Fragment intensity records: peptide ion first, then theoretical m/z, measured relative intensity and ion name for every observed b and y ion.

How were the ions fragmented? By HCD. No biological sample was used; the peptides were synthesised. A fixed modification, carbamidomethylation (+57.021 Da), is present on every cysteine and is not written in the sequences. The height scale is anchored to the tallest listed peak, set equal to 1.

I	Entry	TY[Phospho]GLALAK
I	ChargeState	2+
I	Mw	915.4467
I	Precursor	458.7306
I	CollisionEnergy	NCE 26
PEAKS
147.113=0.34 y1+
218.150=0.38 y2+
331.234=0.18 y3+
345.085=0.47 b2+
402.106=0.17 b3+
402.271=0.23 y4+
515.190=0.13 b4+
515.355=0.07 y5+
572.377=1.00 y6+
586.227=0.19 b5+
699.311=0.10 b6+
770.348=0.03 b7+
815.406=0.52 y7+

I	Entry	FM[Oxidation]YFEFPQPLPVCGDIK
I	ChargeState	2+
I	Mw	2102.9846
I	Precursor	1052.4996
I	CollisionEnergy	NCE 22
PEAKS
147.113=0.05 y1+
260.197=0.08 y2+
295.111=0.19 b2+
375.224=0.01 y3+
432.245=0.08 y4+
458.174=0.19 b3+
592.276=0.12 y5+
605.243=0.14 b4+
612.326=0.02 y11++
685.860=0.02 y12++
734.285=0.35 b5+
788.397=0.62 y7+
881.354=0.61 b6+
901.481=0.01 y8+
905.448=0.10 y15++
978.407=0.04 b7+
998.534=0.39 y9+
1106.465=0.18 b8+
1126.593=0.04 y10+
1223.645=1.00 y11+
1316.602=0.22 b10+
1370.714=0.25 y12+
1499.756=0.09 y13+
1512.723=0.04 b12+
1646.825=0.05 y14+
1809.888=0.04 y15+

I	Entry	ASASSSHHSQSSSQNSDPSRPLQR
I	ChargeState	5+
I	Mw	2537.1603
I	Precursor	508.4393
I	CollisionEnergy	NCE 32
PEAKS
159.076=0.07 b2+
175.119=0.04 y1+
285.172=0.05 y7+++
378.727=0.04 y6++
427.254=1.00 y7++
484.767=0.10 y8++
490.713=0.03 b10++
491.210=0.02 b6+
513.314=0.05 y4+
524.221=0.02 b16+++
528.283=0.12 y9++
534.229=0.03 b11++
577.745=0.02 b12++
585.305=0.16 y10++
621.261=0.03 b13++
649.334=0.02 y11++
685.290=0.04 b14++
742.311=0.02 b15++
765.327=0.01 b8+

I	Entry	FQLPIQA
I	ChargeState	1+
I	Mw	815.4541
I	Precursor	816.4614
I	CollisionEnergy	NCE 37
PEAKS
218.114=0.66 y2+
276.134=1.00 b2+
331.198=0.10 y3+
389.218=0.10 b3+
428.250=0.42 y4+
486.271=0.08 b4+
541.334=0.10 y5+

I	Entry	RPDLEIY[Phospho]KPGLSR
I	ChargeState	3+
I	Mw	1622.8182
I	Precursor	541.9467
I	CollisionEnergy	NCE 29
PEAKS
175.119=0.07 y1+
254.161=0.17 b2+
262.151=0.03 y2+
265.158=0.21 y5++
329.206=0.05 y6++
369.188=0.12 b3+
432.257=0.07 y4+
450.721=0.09 y7++
482.272=0.06 b4+
484.218=0.02 b7++
507.263=0.10 y8++
529.309=1.00 y5+
548.265=0.02 b8++
596.792=0.02 b9++
611.315=0.26 b5+
628.326=0.13 y10++
657.404=0.07 y6+
681.844=0.02 b11++
685.839=0.11 y11++
724.399=0.32 b6+
734.366=0.05 y12++
900.434=0.10 y7+
967.428=0.32 b7+
1095.523=0.06 b8+

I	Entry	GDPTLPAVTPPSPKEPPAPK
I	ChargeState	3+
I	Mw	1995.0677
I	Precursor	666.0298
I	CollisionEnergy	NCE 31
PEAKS
147.113=0.04 y1+
173.056=0.02 b2+
244.166=0.23 y2+
270.108=0.03 b3+
371.156=0.10 b4+
412.255=0.02 y4+
432.253=0.01 y8++
484.240=0.41 b5+
509.308=0.29 y5+
524.295=0.03 y10++
572.822=0.70 y11++
623.346=0.20 y12++
638.351=0.01 y6+
672.880=0.05 y13++
708.398=0.08 y14++
756.925=1.00 y15++
813.467=0.07 y16++
863.499=0.08 y8+
863.991=0.01 y17++
912.517=0.01 y18++
950.531=0.04 y9+
1047.583=0.12 y10+
1144.636=0.52 y11+
1245.684=0.09 y12+

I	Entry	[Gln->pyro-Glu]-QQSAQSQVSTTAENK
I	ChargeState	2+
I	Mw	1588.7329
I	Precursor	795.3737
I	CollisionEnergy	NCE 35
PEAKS
147.113=0.13 y1+
240.098=0.49 b2+
261.156=0.55 y2+
327.130=0.99 b3+
390.198=0.24 y3+
398.167=0.60 b4+
425.219=0.03 y8++
461.235=0.41 y4+
526.226=0.29 b5+
562.283=0.34 y5+
613.258=0.24 b6+
663.331=0.27 y6+
741.316=0.04 b7+
750.363=1.00 y7+
840.385=0.13 b8+
849.431=0.47 y8+
977.490=0.16 y9+
1064.522=0.59 y10+
1192.580=0.09 y11+

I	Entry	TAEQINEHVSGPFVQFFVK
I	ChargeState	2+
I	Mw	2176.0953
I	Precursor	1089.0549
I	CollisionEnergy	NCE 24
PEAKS
147.113=0.09 y1+
246.181=0.12 y2+
393.250=0.14 y3+
430.193=0.24 b4+
540.318=0.22 y4+
543.277=0.18 b5+
657.320=0.10 b6+
668.377=0.18 y5+
767.445=0.11 y6+
786.363=0.15 b7+
817.920=0.12 y14++
819.400=0.20 b15++
874.462=0.14 y15++
892.934=0.12 b16++
923.422=0.36 b8+
938.491=0.39 y16++
966.468=0.27 b17++
1003.013=0.24 y17++
1011.566=0.14 y8+
1016.002=0.29 b18++
1022.490=0.80 b9+
1068.588=0.33 y9+
1109.522=0.26 b10+
1155.620=1.00 y10+
1166.544=0.18 b11+
1254.688=0.26 y11+
1391.747=0.48 y12+
1410.665=0.09 b13+
1509.733=0.31 b14+
1520.790=0.12 y13+
1634.833=0.20 y14+
1637.792=0.12 b15+
1784.860=0.10 b16+
1931.929=0.09 b17+

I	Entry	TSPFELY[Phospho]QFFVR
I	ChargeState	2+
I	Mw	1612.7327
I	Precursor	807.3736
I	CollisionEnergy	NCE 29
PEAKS
175.119=0.05 y1+
189.087=0.03 b2+
274.187=0.04 y2+
421.256=0.05 y3+
433.208=0.02 b4+
526.752=0.02 y7++
562.251=0.02 b5+
568.324=0.05 y4+
664.807=0.05 y9++
696.383=0.06 y5+
713.334=1.00 y10++
756.850=0.05 y11++
939.412=0.19 y6+
1052.496=0.23 y7+
1181.539=0.10 y8+
1328.608=0.11 y9+
1425.660=0.08 y10+

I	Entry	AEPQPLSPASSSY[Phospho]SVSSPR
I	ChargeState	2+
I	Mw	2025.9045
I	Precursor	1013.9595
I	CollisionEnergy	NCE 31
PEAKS
175.119=0.01 y1+
201.087=0.03 b2+
272.172=0.09 y2+
298.140=0.03 b3+
359.204=0.05 y3+
426.198=0.08 b4+
446.236=0.08 y4+
545.304=0.01 y5+
632.336=0.04 y6+
636.335=0.05 b6+
652.780=0.28 y12++
696.296=0.18 y13++
723.367=0.09 b7+
801.364=0.99 y15++
875.366=0.04 y7+
913.920=0.63 y17++
962.398=0.06 y8+
1049.430=0.12 y9+
1136.462=0.19 y10+
1207.499=0.13 y11+
1304.552=1.00 y12+
1391.584=0.36 y13+
1504.668=0.05 y14+
1601.721=0.44 y15+

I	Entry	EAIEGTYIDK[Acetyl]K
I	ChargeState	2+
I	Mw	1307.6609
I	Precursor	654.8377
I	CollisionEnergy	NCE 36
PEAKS
147.113=0.09 y1+
201.087=0.74 b2+
314.171=0.09 b3+
317.218=1.00 y2+
432.245=0.65 y3+
443.214=0.01 b4+
545.329=0.35 y4+
708.393=0.26 y5+
809.440=0.11 y6+
866.462=0.52 y7+
995.504=0.34 y8+
1108.589=0.06 y9+

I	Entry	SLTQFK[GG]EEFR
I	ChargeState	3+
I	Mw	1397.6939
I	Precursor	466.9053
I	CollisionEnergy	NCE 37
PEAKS
175.119=0.51 y1+
201.123=0.75 b2+
322.187=0.68 y2+
451.230=0.42 y3+
474.743=0.03 b7++
485.243=0.07 y6++
580.273=1.00 y4+
822.410=0.37 y5+
969.479=0.78 y6+

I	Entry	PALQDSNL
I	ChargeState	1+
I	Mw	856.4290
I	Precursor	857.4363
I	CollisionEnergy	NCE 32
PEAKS
169.097=1.00 b2+
246.145=0.05 y2+
282.181=0.83 b3+
333.177=0.05 y3+
410.240=0.82 b4+
448.204=0.04 y4+
525.267=0.82 b5+
576.262=0.20 y5+
612.299=0.21 b6+
689.346=0.09 y6+
726.342=0.23 b7+

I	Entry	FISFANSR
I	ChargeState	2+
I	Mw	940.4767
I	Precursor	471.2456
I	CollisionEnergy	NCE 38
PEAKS
175.119=0.18 y1+
261.160=0.05 b2+
262.151=0.03 y2+
348.192=0.01 b3+
376.194=0.04 y3+
447.231=0.14 y4+
594.299=0.12 y5+
681.331=1.00 y6+
794.416=0.08 y7+